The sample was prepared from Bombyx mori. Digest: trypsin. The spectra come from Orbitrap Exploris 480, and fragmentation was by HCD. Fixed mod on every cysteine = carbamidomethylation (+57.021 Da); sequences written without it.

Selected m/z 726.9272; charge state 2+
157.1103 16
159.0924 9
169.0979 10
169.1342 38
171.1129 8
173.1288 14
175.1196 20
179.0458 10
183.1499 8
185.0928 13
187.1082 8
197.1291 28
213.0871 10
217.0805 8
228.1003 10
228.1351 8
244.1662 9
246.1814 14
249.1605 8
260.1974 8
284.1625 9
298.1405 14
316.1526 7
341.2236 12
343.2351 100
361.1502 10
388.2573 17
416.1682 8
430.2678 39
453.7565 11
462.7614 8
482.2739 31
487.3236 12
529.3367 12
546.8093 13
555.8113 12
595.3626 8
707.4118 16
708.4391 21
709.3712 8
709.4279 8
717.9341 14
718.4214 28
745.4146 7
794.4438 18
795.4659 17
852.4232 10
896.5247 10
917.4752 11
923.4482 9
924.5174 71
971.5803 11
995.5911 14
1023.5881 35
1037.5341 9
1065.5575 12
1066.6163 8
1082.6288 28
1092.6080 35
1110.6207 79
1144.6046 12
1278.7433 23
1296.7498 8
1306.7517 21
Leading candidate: RPIDLISEVSPVK 99%
Monoisotopic mass: 1451.8348 Da; Error: +3.5 ppm; Share of listed intensity explained: 71%; Backbone bonds with an ion: 10 of 12; Observed mass: 1451.840 Da; Stretches of unproven order: P2-D4
Matched peaks: 169.0979 (int(VS-H2O)); 169.1342 (int(PV-CO)); 185.0928 (int(SP)); 187.1082 (int(VS)); 197.1291 (int(PV)); 217.0805 (int(SE)); 246.1814 (y2); 284.1625 (int(VSP)); 298.1405 (int(SEV-H2O)); 316.1526 (int(SEV)); 343.2351 (y3); 430.2678 (y4); 453.7565 (b8-H2O^2); 462.7614 (b8^2); 482.2739 (b4); 529.3367 (y5); 546.8093 (b10-H2O^2); 555.8113 (b10^2); 595.3626 (b5); 708.4391 (b6); 718.4214 (prec-NH3^2); 745.4146 (y7); 795.4659 (b7); 896.5247 (a8); 924.5174 (b8); 971.5803 (y9); 995.5911 (a9); 1023.5881 (b9); 1082.6288 (a10); 1092.6080 (b10-H2O); 1110.6207 (b10); 1278.7433 (y12-H2O); 1296.7498 (y12); 1306.7517 (b12)